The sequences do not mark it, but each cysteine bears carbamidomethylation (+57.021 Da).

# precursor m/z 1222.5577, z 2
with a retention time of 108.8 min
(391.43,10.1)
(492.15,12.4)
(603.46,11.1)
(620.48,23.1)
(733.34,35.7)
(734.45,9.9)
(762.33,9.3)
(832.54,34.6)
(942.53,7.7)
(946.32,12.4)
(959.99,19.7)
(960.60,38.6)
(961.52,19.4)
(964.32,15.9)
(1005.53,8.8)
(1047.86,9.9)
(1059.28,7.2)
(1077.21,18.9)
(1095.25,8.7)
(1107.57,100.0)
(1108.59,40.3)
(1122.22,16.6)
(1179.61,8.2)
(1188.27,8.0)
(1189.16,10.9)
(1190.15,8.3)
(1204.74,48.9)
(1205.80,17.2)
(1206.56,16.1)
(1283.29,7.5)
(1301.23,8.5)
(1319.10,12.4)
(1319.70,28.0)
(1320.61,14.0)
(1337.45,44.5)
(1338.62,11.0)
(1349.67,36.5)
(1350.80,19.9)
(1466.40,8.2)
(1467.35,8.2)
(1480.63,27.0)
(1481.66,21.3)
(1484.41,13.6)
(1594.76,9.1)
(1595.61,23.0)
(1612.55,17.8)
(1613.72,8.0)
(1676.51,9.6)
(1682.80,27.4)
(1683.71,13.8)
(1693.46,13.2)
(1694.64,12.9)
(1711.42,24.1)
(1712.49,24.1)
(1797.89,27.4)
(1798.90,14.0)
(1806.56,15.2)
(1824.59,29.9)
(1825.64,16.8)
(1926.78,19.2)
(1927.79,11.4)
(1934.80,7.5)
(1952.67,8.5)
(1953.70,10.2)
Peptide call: GGSMGQEDSDMEIFQVIQTFPK
Posterior probability: 0.99
Mods: none
Formula: C105H162N26O37S2
Precursor error: -1.1 ppm
Share of listed intensity explained: 76%
Protein match: GTPase-activating protein GYP3 (MSB3, P48566)
Location: 497-518
Protein's organism: Saccharomyces cerevisiae
Neutral mass: 2443.101 Da
Labelled peaks: 492.15 y4; 620.48 y5; 733.34 y6; 832.54 y7; 960.60 y8; 1107.57 y9; 1349.67 y11; 1480.63 y12; 1682.80 y14; 1797.89 y15; 1926.78 y16; 1122.22 y19++; 762.33 b8; 964.32 b10; 1095.25 b11; 1337.45 b13; 1484.41 b14; 1612.55 b15; 1711.42 b16; 1824.59 b17; 1952.67 b18; 942.53 y8-H2O; 946.32 b10-H2O; 1077.21 b11-H2O; 1466.40 b14-H2O; 1693.46 b16-H2O; 1806.56 b17-H2O; 1934.80 b18-H2O; 1595.61 y13 or b15-NH3; 734.45 y6 M+1; 961.52 y8 M+1; 1108.59 y9 M+1; 1338.62 b13 M+1; 1350.80 y11 M+1; 1467.35 b14-H2O M+1; 1481.66 y12 M+1; 1613.72 b15 M+1; 1683.71 y14 M+1; 1712.49 b16 M+1; 1798.90 y15 M+1; 1825.64 b17 M+1; 1927.79 y16 M+1; 1953.70 b18 M+1

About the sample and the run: Source organism: Saccharomyces cerevisiae. Recorded for this sample: material: daughter cells; treatment: alpha-factor synchronization; time: one cell cycle after G1 release; fraction: fraction 2. Protease: trypsin. Spectra from LTQ Orbitrap. Fragments were measured at unit resolution, so match them within 0.5 m/z.